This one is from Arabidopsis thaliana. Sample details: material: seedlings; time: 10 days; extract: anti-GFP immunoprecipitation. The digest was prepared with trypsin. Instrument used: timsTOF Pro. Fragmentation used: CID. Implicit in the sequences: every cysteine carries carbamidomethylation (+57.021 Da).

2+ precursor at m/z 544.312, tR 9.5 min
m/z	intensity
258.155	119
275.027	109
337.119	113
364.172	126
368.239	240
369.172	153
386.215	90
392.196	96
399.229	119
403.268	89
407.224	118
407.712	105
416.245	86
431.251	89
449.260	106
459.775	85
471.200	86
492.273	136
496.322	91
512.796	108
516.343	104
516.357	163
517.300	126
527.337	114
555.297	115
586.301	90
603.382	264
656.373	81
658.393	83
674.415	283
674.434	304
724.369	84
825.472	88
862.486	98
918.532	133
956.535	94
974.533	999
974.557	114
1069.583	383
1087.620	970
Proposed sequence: LGNEASIKQK
P(correct): 0.99
PTMs: none | Chemical formula: C46H82N14O16 | Intensity explained: 43% | Backbone bonds with an ion: 6 of 9 | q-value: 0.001 | Observed mass: 1086.609 Da | Order not shown by the fragments: G2-E4, Q9-K10
Fragment annotation:
403.268 → y3
516.357 → y4
603.382 → y5
674.415 → y6
974.533 → y9
407.224 → b8^2+
956.535 → y9-H2O
1087.620 → prec